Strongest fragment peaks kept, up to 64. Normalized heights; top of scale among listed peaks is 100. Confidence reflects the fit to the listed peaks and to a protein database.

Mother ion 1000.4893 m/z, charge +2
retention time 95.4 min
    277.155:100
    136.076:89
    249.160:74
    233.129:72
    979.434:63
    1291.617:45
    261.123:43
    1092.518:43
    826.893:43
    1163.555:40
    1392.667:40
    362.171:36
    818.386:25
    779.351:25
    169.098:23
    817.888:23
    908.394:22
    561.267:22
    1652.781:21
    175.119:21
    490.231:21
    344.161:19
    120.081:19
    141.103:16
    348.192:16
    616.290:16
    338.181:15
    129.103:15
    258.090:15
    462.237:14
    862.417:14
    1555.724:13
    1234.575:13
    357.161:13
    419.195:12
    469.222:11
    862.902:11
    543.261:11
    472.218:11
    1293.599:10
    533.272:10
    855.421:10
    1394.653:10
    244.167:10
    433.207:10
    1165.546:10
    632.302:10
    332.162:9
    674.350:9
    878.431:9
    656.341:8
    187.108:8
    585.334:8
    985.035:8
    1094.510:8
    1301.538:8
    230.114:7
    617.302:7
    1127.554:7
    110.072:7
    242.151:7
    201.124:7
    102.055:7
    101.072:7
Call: YLAPYTGAALAEYFMYR
Confidence: very high, 99%
PTMs: none | Elemental formula: C96H134N20O25S | Theoretical neutral mass: 1998.9550 Da | Error: +4.5 ppm | Share of listed intensity explained: 80% | Neutral mass: 1998.964 Da | Residues whose order the peaks leave open: Y1-L2
Ion assignments: {"E immonium": 102.055, "F immonium": 120.081, "Y immonium": 136.076, "internal AP-CO": 141.103, "internal AP": 169.098, "y1": 175.119, "internal TGA": 230.114, "internal PY-CO": 233.129, "a2": 249.160, "internal PY": 261.123, "b2": 277.155, "internal APY": 332.162, "y2": 338.181, "internal PYT-H2O": 344.161, "b3": 348.192, "internal PYT": 362.171, "internal PYTG": 419.195, "internal APYT": 433.207, "y3": 469.222, "internal PYTGA": 490.231, "internal PYTGAA": 561.267, "y4": 616.290, "y5": 779.351, "y14-H2O^2": 817.888, "y14-NH3^2": 818.386, "y14^2": 826.893, "y15^2": 862.417, "y6": 908.394, "y7": 979.434, "y8": 1092.518, "y9": 1163.555, "y10": 1234.575, "y11": 1291.617, "y12": 1392.667, "y13": 1555.724, "y14": 1652.781}

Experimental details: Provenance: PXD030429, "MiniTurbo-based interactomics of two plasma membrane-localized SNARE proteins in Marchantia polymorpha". Material from Marchantia polymorpha was analysed. Proteins were proteolysed with trypsin. Mass spectrometer Q Exactive, fragmentation HCD.